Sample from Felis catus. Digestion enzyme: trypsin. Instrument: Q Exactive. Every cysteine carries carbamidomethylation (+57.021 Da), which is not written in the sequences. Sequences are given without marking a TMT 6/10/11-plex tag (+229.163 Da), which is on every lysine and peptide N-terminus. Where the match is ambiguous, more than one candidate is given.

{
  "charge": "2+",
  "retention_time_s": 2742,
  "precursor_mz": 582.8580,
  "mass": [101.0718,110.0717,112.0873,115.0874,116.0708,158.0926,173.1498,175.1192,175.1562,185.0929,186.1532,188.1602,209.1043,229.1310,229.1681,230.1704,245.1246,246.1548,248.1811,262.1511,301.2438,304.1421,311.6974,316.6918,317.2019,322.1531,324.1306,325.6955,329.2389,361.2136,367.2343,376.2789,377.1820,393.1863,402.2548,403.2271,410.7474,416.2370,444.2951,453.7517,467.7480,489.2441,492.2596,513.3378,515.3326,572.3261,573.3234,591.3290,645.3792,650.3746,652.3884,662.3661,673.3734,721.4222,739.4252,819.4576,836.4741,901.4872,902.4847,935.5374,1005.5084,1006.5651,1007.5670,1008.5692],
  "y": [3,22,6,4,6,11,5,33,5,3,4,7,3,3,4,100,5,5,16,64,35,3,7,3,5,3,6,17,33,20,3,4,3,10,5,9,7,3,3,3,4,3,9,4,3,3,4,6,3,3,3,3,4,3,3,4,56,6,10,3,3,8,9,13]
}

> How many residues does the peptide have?
It has 9 residues.

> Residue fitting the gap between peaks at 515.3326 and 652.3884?
Spacing 137.0558 -> histidine (H), residue mass 137.0589.

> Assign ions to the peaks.
175.1192 y1 | 246.1548 y2 | 444.2951 y4 | 515.3326 y5 | 652.3884 y6 | 739.4252 y7 | 836.4741 y8 | 329.2389 b1 | 325.6955 b4++ | 721.4222 b5 | 361.2136 b5++ | 410.7474 b6++ | 158.0926 y1-NH3 | 229.1310 y2-NH3 | 316.6918 b4-H2O++ | 301.2438 a1 | 185.0929 PS internal | 209.1043 HA internal | 304.1421 PSH-H2O internal | 322.1531 PSH internal | 393.1863 PSHA internal | 492.2596 PSHAV internal | 591.3290 PSHAVV internal | 110.0717 H immonium | 112.0873 R-NH3 immonium | 230.1704 tag ion

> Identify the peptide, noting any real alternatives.
VPSHAVVAR (almost certain, 99%)